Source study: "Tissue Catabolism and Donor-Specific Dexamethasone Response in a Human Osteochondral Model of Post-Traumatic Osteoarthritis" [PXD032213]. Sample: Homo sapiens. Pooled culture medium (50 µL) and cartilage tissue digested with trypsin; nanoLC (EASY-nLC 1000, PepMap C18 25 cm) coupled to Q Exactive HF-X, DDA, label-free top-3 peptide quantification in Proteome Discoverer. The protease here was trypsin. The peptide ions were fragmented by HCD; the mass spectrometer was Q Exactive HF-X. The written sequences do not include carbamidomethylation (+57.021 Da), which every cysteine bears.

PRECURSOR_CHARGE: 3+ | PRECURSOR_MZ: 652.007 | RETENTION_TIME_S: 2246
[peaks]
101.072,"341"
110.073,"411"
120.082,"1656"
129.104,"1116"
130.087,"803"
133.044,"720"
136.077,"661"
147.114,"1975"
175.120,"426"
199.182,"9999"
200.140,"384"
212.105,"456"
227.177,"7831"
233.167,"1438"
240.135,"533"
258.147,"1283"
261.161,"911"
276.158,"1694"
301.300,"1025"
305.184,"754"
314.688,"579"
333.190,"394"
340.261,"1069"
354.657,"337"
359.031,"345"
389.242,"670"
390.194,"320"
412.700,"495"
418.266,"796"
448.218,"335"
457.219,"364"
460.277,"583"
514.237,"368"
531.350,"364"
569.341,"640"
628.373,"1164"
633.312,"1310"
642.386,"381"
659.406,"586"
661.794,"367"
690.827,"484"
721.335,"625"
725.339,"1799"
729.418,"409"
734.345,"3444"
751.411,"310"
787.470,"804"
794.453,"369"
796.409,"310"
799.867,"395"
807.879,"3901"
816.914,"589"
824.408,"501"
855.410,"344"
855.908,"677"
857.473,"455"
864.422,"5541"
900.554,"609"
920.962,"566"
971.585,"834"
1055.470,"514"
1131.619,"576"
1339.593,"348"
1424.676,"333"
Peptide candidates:
  LLLFSDGNSQGATPAAIEK and a sodium ion in place of a proton (+21.982 Da), position not fixed by the fragments [90%]
From protein: Collagen alpha-1(VI) chain (COL6A1, P12109)
Residues: 939-957
Protein's organism: Homo sapiens
Precursor neutral mass: 1952.999 Da
Fragment assignments:
  199.18 a2+
  227.18 b2+
  864.42 y17++
  807.88 y16++
  734.35 y15++
  147.11 y1+
  725.34 y15-H2O++
  276.16 y2+
  120.08 immonium F
  233.17 internal LF-CO
  258.15 y2-H2O+
  628.37 y6+
  129.10 y1-H2O+
  340.26 b3+
  261.16 internal LF
  130.09 y1-NH3+
  855.91 y17-NH3++
  389.24 y3+
  460.28 y4+
  314.69 y6++
  920.96 y18++
  240.14 internal PAA
  690.83 y14++
  857.47 y9+
  729.42 y7+
  855.41 y17-H2O++
  101.07 immonium Q